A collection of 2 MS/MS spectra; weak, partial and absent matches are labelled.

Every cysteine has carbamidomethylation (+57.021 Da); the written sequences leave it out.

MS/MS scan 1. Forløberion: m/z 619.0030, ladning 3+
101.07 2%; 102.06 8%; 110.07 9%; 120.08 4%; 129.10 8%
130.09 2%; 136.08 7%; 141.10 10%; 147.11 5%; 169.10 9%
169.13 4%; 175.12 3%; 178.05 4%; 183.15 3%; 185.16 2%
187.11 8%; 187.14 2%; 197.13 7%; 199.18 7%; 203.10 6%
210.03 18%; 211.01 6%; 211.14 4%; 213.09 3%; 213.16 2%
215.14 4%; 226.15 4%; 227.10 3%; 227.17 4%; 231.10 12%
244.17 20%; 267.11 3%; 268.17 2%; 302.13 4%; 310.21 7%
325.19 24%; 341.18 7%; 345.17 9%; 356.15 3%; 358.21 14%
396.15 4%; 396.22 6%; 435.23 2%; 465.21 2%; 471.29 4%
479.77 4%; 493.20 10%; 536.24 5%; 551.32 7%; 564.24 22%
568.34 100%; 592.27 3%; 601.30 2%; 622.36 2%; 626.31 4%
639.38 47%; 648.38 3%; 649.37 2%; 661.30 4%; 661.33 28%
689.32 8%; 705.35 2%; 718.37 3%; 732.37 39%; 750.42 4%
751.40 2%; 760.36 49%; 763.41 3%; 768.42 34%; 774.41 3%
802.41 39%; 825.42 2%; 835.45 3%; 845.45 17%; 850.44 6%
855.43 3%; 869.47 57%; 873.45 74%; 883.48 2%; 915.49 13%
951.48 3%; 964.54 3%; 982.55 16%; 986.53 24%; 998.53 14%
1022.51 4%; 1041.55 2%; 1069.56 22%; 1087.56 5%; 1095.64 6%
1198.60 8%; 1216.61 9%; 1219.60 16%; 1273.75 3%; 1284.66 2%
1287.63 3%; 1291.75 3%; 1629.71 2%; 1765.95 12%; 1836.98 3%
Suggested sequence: APEEHPVILTEAPLNPK
Chance of being right: 50%
Close rivals: APEEHPVLLTEAPLNPK (50%)
These differ only by I and L, which have the same mass.
Precursor neutral mass: 1853.987 Da
Fragment annotation (top candidate): 568.34: y5, 873.45: b8, 869.47: y8, 760.36: b7, 639.38: y6, 732.37: a7, 768.42: y7, 986.53: b9, 325.19: int PLN, 1069.56: b10-H2O, 564.24: b5, 244.17: y2, 845.45: a8, 982.55: y9, 358.21: y3, 231.10: int TE, 1765.95: y16-H2O, 141.10: a2, 493.20: int PEEH, 169.10: b2, 110.07: imm H, 129.10: y1-H2O, 102.06: imm E, 689.32: int PEEHPV, 1198.60: b11-H2O, 199.18: int IL-CO, 197.13: int PV, 341.18: y3-NH3, 551.32: y5-NH3, 310.21: int PVI, 203.10: int TE-CO, 396.22: int APLN, 1095.64: y10, 147.11: y1, 302.13: int TEA, 471.29: y4, 226.15: y2-H2O, 169.13: int PV-CO, 215.14: int LT, 227.17: int IL, 750.42: y7-H2O, 211.14: int PL, 396.15: int EEH, 183.15: int PL-CO, 855.43: b8-H2O, 1291.75: y12, 1273.75: y12-H2O, 213.09: int TE-H2O, 267.11: int EH, 964.54: y9-H2O, 227.10: int PE, 356.15: int PEE, 435.23: y8^2, 883.48: y16-H2O^2, 751.40: y7-NH3, 622.36: y6-NH3, 187.14: int LT-CO, 213.16: int VI, 130.09: y1-NH3, 185.16: int VI-CO

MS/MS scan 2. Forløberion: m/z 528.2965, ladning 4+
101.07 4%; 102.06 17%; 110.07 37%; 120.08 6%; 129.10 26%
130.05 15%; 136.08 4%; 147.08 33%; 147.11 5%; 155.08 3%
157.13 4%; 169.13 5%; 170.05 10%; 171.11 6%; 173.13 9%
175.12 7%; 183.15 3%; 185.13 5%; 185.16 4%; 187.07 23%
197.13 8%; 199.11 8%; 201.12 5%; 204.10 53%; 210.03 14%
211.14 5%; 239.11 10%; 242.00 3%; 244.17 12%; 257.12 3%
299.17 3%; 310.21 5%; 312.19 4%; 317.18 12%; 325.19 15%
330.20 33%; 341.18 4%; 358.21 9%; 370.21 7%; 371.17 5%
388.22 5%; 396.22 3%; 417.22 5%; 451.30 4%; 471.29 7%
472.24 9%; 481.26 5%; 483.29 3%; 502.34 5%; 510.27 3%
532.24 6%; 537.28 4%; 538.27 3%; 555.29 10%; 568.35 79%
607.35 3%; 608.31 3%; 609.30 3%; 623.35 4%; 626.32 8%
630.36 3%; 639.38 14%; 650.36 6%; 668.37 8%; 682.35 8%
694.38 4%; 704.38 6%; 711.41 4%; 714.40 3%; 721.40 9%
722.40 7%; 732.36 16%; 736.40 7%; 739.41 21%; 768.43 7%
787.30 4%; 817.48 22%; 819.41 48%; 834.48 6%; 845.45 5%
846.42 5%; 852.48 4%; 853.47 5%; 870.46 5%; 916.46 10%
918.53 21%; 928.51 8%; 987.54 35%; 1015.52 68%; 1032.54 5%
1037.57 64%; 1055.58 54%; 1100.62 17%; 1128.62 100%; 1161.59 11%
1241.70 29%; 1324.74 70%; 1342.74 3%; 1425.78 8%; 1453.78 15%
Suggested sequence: RVAPEEHPVILTEAPLNPK
Chance of being right: 50%
Close rivals: RVAPEEHPVLLTEAPLNPK (50%)
These differ only by I and L, which have the same mass.
Precursor neutral mass: 2109.157 Da
Fragment annotation (top candidate): 1128.62: b10, 568.35: y5, 1324.74: b12-H2O, 1015.52: b9, 1055.58: precursor^2, 819.41: b7, 110.07: imm H, 987.54: a9, 1241.70: b11, 129.10: y1-H2O, 1100.62: a10, 102.06: imm E, 325.19: int PLN, 1453.78: b13-H2O, 639.38: y6, 244.17: y2, 916.46: b8, 358.21: y3, 682.35: b6, 471.29: y4, 768.43: y7, 736.40: b13^2, 310.21: int PVI, 147.11: y1, 341.18: y3-NH3, 1342.74: b12

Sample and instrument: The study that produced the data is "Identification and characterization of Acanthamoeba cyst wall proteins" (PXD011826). The sample was taken from Acanthamoeba castellanii str. Neff. Conditions of this sample: strain: Neff; material: purified mature cyst walls. Protein digestion was performed with trypsin.